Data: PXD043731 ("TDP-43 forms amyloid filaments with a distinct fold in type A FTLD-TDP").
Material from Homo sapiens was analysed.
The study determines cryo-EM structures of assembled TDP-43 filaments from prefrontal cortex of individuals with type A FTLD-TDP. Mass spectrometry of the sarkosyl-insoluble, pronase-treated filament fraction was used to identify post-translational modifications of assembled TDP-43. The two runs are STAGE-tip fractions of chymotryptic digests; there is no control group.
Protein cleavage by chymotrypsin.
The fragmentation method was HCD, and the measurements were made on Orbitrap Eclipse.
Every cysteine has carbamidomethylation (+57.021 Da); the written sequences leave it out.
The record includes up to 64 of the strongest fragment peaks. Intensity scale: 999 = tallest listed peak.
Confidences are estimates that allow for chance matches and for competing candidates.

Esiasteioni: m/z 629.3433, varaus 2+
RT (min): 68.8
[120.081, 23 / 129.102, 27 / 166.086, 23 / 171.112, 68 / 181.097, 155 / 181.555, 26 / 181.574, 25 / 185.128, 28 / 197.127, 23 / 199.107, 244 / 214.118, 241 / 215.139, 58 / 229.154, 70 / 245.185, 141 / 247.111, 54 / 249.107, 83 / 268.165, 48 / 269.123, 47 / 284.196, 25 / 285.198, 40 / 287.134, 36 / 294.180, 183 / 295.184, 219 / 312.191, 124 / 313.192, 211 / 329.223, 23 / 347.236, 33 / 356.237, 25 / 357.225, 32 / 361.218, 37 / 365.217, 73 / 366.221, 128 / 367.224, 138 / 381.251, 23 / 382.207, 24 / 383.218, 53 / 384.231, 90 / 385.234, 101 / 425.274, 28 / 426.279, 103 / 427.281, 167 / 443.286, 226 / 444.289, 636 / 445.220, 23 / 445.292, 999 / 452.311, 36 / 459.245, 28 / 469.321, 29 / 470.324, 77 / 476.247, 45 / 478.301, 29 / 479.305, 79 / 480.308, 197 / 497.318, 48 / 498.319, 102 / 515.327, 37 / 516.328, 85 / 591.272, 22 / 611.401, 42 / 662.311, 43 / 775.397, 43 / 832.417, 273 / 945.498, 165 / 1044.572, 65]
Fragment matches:
y3 +SVR 361.218
y4 +D 476.247
y5 +D 591.272
y6 +A 662.311
y7 +L 775.397
y8 +G 832.417
y9 +I 945.498
y10 +V 1044.572
b2 +VN 214.118
b3 +V 313.192
b4 +I 426.279
a3 285.198
Peptide: VNVIGLADDSVR (prob. 99%)
Molecular formula: C53H92N16O19 | Precursor error: -0.3 ppm | Matched intensity: 19% | Backbone bonds with an ion: 8 of 11 | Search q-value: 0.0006 | Source protein: Prolyl endopeptidase-like (PREPL, Q4J6C6) | Protein positions: 371-382 | Organism: Homo sapiens | Observed mass: 1256.672 Da | Peptide ends: one end was not made by the enzyme | Order not fixed by the main ion series: V1-N2, S10-R12